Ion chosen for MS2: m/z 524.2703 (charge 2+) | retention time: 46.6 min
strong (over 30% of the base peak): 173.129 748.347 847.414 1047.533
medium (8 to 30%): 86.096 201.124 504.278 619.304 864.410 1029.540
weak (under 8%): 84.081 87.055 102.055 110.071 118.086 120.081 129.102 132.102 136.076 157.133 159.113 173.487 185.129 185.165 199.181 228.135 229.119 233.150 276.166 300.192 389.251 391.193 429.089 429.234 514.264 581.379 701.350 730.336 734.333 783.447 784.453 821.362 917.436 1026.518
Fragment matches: immonium L/I (86.096), immonium E (102.055), y(1) (132.102), a(2) (173.129), b(2) (201.124), internal VE (229.119), y(2) (233.150), b(3) (300.192), y(3) (389.251), b(4) (429.234), y(4) (504.278), y(5) (619.304), y(6)-H2O (730.336), y(6) (748.347), y(7) (847.414), precursor (1047.533)
Assignment: SLVEDDRTL
ID confidence: 99%
Calculated monoisotopic mass: 1046.5244 Da
Error: +1.6 ppm
Protein match: Nuclear pore complex protein Nup205 (NUP205, Q92621)
Location: 1528-1536
Precursor neutral mass: 1046.526 Da
Order taken from the database: S1-L2

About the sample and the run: Sampled organism(s): Homo sapiens. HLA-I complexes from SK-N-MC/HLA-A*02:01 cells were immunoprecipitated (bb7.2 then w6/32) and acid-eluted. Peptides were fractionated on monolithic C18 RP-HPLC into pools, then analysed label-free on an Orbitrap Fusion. The experiment did not involve protease digestion of the sample. For these measurements the instrument was Orbitrap Fusion.